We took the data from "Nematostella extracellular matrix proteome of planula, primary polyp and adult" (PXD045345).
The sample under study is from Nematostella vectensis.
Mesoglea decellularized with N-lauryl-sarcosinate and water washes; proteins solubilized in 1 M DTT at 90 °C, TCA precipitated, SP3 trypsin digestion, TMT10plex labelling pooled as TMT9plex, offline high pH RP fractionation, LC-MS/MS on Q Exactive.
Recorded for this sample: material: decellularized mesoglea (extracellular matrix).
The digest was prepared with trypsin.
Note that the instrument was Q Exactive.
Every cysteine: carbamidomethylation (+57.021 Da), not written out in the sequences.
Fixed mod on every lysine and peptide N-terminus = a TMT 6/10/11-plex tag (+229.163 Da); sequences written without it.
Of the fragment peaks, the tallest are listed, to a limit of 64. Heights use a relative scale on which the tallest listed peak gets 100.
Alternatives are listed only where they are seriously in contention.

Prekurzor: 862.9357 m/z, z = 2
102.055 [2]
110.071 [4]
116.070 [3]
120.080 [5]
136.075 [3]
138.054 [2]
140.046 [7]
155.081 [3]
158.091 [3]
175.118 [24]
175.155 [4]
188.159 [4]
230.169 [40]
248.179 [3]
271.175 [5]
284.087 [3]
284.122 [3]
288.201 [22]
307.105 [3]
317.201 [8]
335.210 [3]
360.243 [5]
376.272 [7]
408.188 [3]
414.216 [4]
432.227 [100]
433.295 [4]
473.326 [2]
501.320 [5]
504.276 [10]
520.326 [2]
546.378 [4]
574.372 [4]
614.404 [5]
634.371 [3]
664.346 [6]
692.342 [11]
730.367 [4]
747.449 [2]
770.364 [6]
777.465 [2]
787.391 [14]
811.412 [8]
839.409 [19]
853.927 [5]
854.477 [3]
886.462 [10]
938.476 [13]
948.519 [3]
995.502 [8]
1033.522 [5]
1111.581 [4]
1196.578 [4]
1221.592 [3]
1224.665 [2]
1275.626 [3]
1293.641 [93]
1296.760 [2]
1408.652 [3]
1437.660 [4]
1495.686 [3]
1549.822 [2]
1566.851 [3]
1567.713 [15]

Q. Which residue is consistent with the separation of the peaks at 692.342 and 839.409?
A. Observed 147.067, residue mass 147.068, matched to phenylalanine (F).

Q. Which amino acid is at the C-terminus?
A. Arginine, R.

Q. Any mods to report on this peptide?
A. No modifications to list.

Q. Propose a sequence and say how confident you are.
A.
* SDPYFVGPESELR (confidence 99%)

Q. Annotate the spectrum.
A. 102.055 (imm. E), 120.080 (imm. F), 136.075 (imm. Y), 155.081 (internal-GP), 158.091 (y1-17), 175.118 (y1), 230.169 (whole tag), 271.175 (y2-17), 284.122 (internal-GPE), 288.201 (y2), 317.201 (b1), 408.188 (internal-PYF), 414.216 (b2-18), 432.227 (b2), 504.276 (y4), 664.346 (a4), 692.342 (b4), 730.367 (y6), 770.364 (y7-17), 787.391 (y7), 811.412 (a5), 839.409 (b5), 853.927 (parent-18^2), 886.462 (y8), 938.476 (b6), 995.502 (b7), 1033.522 (y9), 1196.578 (y10), 1221.592 (b9), 1275.626 (y11-18), 1293.641 (y11), 1437.660 (b11)

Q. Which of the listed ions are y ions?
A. y1, y2, y4, y6, y7, y8, y9, y10 and y11.

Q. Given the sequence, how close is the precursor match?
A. Calc. m/z 862.9383, error -3.0 ppm.

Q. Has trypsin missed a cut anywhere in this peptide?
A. Missed cleavages: none.

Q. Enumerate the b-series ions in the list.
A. b1, b2, b4, b5, b6, b7, b9 and b11.